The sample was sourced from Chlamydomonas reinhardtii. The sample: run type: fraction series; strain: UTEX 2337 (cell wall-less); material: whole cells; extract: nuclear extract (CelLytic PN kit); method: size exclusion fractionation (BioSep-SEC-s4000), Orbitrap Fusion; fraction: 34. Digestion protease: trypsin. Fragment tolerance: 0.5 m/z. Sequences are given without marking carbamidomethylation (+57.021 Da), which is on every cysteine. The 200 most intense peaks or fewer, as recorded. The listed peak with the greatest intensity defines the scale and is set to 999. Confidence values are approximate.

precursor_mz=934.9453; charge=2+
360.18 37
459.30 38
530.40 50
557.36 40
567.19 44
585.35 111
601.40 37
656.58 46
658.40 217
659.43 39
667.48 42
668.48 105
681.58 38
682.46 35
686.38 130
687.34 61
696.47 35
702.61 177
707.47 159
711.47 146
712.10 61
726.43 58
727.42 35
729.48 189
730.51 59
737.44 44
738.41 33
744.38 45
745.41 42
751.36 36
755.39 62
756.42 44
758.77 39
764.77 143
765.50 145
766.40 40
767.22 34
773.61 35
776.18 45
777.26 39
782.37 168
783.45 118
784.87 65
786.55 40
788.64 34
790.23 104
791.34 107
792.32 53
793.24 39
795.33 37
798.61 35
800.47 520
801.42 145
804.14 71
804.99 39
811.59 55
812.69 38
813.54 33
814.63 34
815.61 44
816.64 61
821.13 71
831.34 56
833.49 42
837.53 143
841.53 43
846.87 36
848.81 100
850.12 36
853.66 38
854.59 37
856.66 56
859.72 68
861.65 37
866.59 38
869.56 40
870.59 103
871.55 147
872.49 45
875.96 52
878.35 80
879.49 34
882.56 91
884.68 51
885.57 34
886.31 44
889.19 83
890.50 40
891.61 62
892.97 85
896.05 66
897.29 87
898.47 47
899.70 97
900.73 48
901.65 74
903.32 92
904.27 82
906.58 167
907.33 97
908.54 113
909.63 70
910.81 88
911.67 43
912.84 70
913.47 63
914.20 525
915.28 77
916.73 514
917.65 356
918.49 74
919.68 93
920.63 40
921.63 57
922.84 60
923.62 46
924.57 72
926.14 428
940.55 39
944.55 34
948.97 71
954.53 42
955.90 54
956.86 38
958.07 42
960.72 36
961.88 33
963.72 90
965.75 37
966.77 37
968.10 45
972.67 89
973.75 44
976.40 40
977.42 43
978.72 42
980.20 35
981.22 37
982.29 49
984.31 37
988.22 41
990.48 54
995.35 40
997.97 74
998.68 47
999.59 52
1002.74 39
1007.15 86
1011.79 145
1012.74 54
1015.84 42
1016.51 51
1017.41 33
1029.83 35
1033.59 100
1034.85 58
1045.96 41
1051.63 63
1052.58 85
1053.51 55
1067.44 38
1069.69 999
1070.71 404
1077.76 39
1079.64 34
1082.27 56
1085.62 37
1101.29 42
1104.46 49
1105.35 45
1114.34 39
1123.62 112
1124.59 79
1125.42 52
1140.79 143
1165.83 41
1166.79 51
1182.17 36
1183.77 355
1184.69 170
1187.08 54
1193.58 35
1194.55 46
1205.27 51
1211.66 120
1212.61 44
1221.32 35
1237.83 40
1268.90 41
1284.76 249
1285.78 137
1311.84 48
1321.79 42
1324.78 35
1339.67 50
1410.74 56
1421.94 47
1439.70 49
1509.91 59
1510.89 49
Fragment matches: y5 = 459.30; y6 +A = 530.40; y7 +A = 601.40; y9 +AG = 729.48; y11 +AA = 871.55; y12 +T = 972.67; y13 +P = 1069.69; y14 +N = 1183.77; y15 +T = 1284.76; y20++ = 906.58; b6 = 585.35; b7 +T = 686.38; b13 = 1211.66; b15 +GA = 1339.67; b16 +A = 1410.74; b7-H2O = 668.48; b8-H2O = 782.37; b11-NH3 = 1052.58; b12-NH3 = 1123.62; a6 = 557.36; y8 or a7 = 658.40; y9-H2O or y16++ = 711.47; b8 or y10 = 800.47; precursor-H2O++ = 926.14; b7 iso1 = 687.34; y9 iso1 = 730.51; y11 iso1 = 872.49; y12 iso1 = 973.75; b11-NH3 iso1 = 1053.51; y13 iso1 = 1070.71; b12-NH3 iso1 = 1124.59; y14 iso1 = 1184.69; b13 iso1 = 1212.61; y15 iso1 = 1285.78
Candidates, best first: {"GGFGEHTNPTAAAGAAVAGGR": 0.99}
Modified residues: none | Theoretical neutral mass: 1867.8925 Da | Intensity explained: 35% | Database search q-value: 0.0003 | Species: Chlamydomonas reinhardtii | Neutral mass: 1867.876 Da